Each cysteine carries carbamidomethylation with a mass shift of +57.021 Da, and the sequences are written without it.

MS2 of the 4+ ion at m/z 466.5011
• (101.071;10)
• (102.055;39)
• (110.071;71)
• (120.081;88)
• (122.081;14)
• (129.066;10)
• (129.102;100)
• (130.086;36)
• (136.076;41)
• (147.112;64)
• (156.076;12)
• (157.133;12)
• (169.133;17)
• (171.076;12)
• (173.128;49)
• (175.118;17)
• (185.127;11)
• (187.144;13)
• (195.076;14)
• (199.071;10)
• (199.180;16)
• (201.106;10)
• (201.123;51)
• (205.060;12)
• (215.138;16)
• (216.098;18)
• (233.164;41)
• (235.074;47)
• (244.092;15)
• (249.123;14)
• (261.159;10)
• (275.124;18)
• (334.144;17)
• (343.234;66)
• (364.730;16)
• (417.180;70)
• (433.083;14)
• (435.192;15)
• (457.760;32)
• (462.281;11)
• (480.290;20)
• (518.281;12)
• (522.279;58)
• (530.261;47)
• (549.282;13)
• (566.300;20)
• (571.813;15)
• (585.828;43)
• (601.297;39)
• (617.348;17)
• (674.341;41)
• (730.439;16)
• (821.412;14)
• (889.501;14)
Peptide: SM[Oxidation]VTIALNEGTLHHPVK, probability 99%
Modified residues: oxidation on M2 | Elemental formula: C81H135N23O25S | Monoisotopic mass: 1861.9720 Da | Precursor error: +1.8 ppm | Precursor neutral mass: 1861.975 Da
What each peak is:
- 102.055: imm E
- 110.071: imm H
- 129.102: y1-H2O
- 130.086: y1-NH3
- 147.112: y1
- 171.076: b2-CH4SO
- 235.074: b2
- 334.144: b3
- 343.234: y3
- 417.180: b4-H2O
- 435.192: b4
- 462.281: y4-H2O
- 480.290: y4
- 530.261: b5-H2O
- 566.300: y10++
- 601.297: b6-H2O
- 617.348: y5
- 730.439: y6

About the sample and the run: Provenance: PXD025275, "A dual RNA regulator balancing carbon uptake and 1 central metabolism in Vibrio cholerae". The sample material stems from Vibrio cholerae O1 biovar El Tor str. N16961. Sample conditions: material: cell lysate immunoprecipitate; genotype: wild type with empty vector control; treatment: anti-FLAG pull-down; medium: LB; time: mid-log phase. Digest: trypsin. Fragmentation: HCD; instrument: Q Exactive Plus.